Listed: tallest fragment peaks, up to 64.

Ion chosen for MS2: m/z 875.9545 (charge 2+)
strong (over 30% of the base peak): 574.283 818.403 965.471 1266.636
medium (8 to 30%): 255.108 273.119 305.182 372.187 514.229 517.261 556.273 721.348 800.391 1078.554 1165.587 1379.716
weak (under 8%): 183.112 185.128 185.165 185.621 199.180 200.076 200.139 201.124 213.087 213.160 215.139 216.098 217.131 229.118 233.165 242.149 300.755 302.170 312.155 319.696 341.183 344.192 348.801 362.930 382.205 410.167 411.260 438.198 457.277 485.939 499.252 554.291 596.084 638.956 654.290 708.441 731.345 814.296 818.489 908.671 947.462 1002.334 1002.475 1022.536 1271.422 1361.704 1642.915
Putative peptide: GSQVLTSLFPFGPDGTK
Certainty: confident, 99%
PTMs: none | Elemental formula: C80H123N19O25 | Monoisotopic mass: 1749.8938 Da | Precursor mass error: +0.4 ppm | Explained intensity: 76% | Backbone bonds with an ion: 11 of 16 | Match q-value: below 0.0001 | Protein match: Light-independent protochlorophyllide reductase subunit N (bchN, Q9F716) | Residues: 227-243 | Organism: Chlorobaculum tepidum
Identified fragments: SL-H2O internal = 183.112 | VL-CO internal = 185.165 | SL internal = 201.124 | PD internal = 213.087 | VL internal = 213.160 | LT internal = 215.139 | SQ internal = 216.098 | b3-H2O = 255.108 | b3 = 273.119 | LTS internal = 302.170 | y3 = 305.182 | a4 = 344.192 | b4 = 372.187 | y5-H2O = 499.252 | PFGPD internal = 514.229 | y5 = 517.261 | y6-H2O = 556.273 | y6 = 574.283 | y7 = 721.348 | y8-H2O = 800.391 | y8 = 818.403 | y9-H2O = 947.462 | y9 = 965.471 | y10 = 1078.554 | y11 = 1165.587 | y12 = 1266.636 | y13-H2O = 1361.704 | y13 = 1379.716

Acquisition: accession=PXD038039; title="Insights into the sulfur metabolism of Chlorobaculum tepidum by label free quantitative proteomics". The sample derives from Chlorobaculum tepidum TLS. The sample: material: whole cell lysate; time: 20 hours post incubation. Cleaved with trypsin. Precursors were fragmented using HCD.